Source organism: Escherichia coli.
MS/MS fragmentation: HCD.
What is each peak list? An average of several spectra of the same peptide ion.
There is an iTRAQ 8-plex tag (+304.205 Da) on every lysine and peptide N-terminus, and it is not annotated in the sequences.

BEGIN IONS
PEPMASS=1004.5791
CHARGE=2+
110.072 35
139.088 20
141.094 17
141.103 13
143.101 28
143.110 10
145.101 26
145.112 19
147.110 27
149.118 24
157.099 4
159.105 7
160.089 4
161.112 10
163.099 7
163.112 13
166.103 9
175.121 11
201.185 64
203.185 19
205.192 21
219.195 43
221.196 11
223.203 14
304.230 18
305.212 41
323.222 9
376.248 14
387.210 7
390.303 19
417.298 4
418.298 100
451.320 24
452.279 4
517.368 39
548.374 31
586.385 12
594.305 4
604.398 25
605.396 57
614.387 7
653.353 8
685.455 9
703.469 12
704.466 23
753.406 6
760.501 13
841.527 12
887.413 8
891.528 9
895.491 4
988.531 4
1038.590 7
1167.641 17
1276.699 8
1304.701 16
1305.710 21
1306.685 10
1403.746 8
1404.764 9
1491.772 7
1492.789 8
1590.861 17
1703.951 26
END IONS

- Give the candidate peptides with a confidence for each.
  IVSVGMFEHVGPK
Certainty: almost certain
Alternatives: n/a

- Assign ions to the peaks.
  - b1, 418.298
- y3, 605.396
- whole tag, 305.212
- b2, 517.368
- imm(H), 110.072
- y2, 548.374
- b3, 604.398
- y1, 451.320
- y4, 704.466
- y9, 1305.710
- a1, 390.303
- y12, 1590.861
- b8, 1167.641
- b9, 1304.701
- y5, 841.527
- b3-H2O, 586.385
- b4, 703.469
- b6, 891.528
- y10, 1404.764
- b4-H2O, 685.455
- y9++, 653.353
- a9, 1276.699
- b7, 1038.590
- int VG, 157.099

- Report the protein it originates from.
  Cyclopropane-fatty-acyl-phospholipid synthase (cfa, P0A9H7), residues 232 to 244.

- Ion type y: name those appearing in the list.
  y1, y2, y3, y4, y5, y9, y10 and y12.

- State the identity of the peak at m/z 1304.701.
  m/z 1304.701, ion b9, the first 9 residues (IVSVGMFEH), charge 1+.

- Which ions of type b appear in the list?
  b1, b2, b3, b4, b6, b7, b8 and b9.